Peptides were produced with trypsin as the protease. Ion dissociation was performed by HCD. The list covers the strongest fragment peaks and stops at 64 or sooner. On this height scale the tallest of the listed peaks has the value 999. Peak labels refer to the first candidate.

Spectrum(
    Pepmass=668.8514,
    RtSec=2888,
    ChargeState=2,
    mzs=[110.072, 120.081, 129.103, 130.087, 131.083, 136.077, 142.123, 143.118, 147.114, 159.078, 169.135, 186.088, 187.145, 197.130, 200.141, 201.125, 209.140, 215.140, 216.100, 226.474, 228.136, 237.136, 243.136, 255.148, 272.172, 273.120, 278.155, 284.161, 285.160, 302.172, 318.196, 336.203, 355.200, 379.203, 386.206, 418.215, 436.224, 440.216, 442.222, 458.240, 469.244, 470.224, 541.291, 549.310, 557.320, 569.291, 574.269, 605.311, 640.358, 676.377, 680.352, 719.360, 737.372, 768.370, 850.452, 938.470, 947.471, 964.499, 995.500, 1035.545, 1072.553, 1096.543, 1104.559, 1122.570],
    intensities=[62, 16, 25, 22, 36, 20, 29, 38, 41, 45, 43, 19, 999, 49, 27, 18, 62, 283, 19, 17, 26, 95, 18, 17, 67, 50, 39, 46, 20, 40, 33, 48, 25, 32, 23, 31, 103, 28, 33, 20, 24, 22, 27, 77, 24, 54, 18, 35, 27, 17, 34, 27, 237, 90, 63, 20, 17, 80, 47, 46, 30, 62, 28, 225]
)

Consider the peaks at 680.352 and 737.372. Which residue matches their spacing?
The separation is 57.020, consistent with glycine (G) at residue mass 57.021.

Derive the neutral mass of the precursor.
1335.688 Da, the result of (m/z minus 1.00728) times 2.

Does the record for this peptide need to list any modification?
None.

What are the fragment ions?
- a2, 187.145
- b2, 215.140
- y7, 737.372
- y11, 1122.570
- y4, 436.224
- y9, 964.499
- y5, 549.310
- y8, 850.452
- SAN internal, 273.120
- b2-H2O, 197.130
- y10, 1035.545
- b3-H2O, 284.161
- SA internal, 159.078
- y1, 147.114
- b3, 302.172
- y2, 278.155
- SA-CO internal, 131.083
- y6, 680.352
- y3, 379.203
- y4-H2O, 418.215
- y11-H2O, 1104.559
- NI-CO internal, 200.141
- y7-H2O, 719.360
- NI internal, 228.136
- b4-H2O, 355.200
- y1-H2O, 129.103
- b5-H2O, 469.244
- ISAN internal, 386.206
- b5-NH3, 470.224
- y1-NH3, 130.087
- AN internal, 186.088
- IS internal, 201.125
- y9-NH3, 947.471

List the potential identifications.
TISANIGMLGTMK
Confidence in the match: near certain, 99%
Likely also present: ELTGGIYFGEPR (2+), giving b2 243.136, y2 272.172, y4 458.240, y5 605.311, y6 768.370, b9 938.470, y9 995.500, y10 1096.543